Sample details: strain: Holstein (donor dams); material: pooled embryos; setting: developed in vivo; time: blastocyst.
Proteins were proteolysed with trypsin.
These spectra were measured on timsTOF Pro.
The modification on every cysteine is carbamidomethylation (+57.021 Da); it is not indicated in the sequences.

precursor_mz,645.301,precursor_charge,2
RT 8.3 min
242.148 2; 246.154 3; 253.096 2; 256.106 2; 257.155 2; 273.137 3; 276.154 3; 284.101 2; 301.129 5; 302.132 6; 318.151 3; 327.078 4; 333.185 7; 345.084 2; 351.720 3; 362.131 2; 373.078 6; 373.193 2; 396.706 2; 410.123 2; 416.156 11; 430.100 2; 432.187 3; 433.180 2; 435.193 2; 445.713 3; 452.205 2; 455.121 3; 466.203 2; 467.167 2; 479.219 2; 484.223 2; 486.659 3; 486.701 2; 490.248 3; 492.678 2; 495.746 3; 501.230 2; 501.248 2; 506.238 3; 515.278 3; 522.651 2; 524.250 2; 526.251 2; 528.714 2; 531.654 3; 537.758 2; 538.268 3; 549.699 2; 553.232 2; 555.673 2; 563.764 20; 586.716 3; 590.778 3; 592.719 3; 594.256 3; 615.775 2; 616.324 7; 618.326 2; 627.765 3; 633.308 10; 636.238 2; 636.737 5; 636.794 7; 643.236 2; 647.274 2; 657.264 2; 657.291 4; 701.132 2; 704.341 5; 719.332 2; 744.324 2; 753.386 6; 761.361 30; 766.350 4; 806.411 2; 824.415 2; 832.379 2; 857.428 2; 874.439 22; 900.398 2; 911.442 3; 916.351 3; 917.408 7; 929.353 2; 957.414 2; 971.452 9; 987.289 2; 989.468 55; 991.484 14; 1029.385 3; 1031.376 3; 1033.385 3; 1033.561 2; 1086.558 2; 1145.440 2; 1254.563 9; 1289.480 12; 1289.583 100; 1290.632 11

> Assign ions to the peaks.
242.148 is int(LGA) | 246.154 is y2 | 273.137 is a2 | 301.129 is b2 | 333.185 is y3 | 416.156 is b3 | 479.219 is b8++ | 563.764 is y10++ | 633.308 is y5 | 636.794 is precursor-NH3++ | 657.291 is b6 | 704.341 is y6 | 744.324 is y7-NH3 | 761.361 is y7 | 857.428 is y8-NH3 | 874.439 is y8 | 957.414 is b8 | 971.452 is y9-H2O | 989.468 is y9 | 1289.583 is precursor

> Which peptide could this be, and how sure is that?
YHDLGAHYSAR [firm, 99%]